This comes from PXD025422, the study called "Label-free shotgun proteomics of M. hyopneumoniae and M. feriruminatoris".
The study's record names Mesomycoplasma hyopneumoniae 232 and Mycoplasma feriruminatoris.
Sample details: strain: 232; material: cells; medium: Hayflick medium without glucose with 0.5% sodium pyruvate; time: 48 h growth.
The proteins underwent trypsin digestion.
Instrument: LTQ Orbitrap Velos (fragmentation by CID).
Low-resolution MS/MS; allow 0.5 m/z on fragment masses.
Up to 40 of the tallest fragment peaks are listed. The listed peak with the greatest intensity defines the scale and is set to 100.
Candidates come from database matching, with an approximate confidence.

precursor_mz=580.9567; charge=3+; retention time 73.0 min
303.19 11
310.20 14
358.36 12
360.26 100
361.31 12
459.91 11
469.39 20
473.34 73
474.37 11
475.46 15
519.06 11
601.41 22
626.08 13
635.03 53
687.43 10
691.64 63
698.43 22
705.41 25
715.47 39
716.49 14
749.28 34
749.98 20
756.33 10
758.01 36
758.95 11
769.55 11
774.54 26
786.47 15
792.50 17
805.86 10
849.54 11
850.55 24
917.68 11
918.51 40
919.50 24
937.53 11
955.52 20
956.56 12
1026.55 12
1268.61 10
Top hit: ILEDSFSYANQLGQR
Certainty: 99%
Chemical formula: C76H117N21O26
Backbone bonds with an ion: 9 of 14
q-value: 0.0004
From protein: Ribonucleoside-diphosphate reductase (nrdE, Q601P3)
Protein positions: 238-252
Protein's organism: Mesomycoplasma hyopneumoniae
Order not shown by the fragments: E3-F6, Q14-R15
Peak annotations: 360.26: y3, 473.34: y4, 691.64: b12 2+, 635.03: b11 2+, 715.47: y6, 758.01: y13 2+, 705.41: b6, 601.41: y5, 698.43: y6-NH3, 469.39: b8-H2O 2+, 955.52: b8, 792.50: b7, 786.47: y7, 475.46: y8 2+, 716.49: y6 iso1, 626.08: b11-H2O 2+, 956.56: b8 iso1, 361.31: y3 iso1, 358.36: y6 2+, 1026.55: b9, 519.06: y9 2+, 303.19: y2, 937.53: b8-H2O, 474.37: y4 iso1, 1268.61: b11, 687.43: b6-H2O